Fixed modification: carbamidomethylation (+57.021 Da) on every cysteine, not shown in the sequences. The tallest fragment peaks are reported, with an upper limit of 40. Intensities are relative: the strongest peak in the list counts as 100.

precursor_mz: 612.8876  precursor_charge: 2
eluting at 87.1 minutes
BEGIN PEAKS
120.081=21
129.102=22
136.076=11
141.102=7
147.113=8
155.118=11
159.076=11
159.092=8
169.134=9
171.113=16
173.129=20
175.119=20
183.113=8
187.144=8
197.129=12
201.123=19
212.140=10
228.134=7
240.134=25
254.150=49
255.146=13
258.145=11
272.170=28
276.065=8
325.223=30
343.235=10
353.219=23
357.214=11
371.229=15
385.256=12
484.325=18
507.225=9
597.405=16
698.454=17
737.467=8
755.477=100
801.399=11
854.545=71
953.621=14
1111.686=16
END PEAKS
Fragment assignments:
y1 +R	175.12
y2 +P	272.17
y3 +I	385.26
y4 +V	484.33
y5 +L	597.41
y6 +T	698.45
y7 +G	755.48
y8 +V	854.55
y11 +GTV	1111.69
b2 +IG	171.11
b4 +TV	371.23
y2-NH3	255.15
y7-H2O	737.47
b3-H2O	254.15
b4-H2O	353.22
a4	343.24
GT internal	159.08
TV-CO internal	173.13
TV-H2O internal	183.11
TV internal	201.12
GTV-H2O internal	240.13
GTV internal	258.15
GTVV internal	357.21
Interpretation: IGTVVGTLVIPR - very high
Error: +0.4 ppm
Share of listed intensity explained: 72%
Backbone bonds with an ion: 10 of 11
Neutral mass: 1223.761 Da

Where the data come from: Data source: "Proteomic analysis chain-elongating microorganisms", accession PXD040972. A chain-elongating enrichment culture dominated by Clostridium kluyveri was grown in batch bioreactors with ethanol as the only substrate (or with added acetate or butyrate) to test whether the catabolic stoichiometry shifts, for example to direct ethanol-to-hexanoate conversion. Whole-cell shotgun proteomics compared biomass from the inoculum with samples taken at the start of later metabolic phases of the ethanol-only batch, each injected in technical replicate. Recorded for this sample: organism: Clostridium kluyveri-dominated enrichment culture; material: cell pellet; medium: mineral medium. Digestion: trypsin. The mass spectrometer used was Q Exactive, with HCD as the fragmentation method.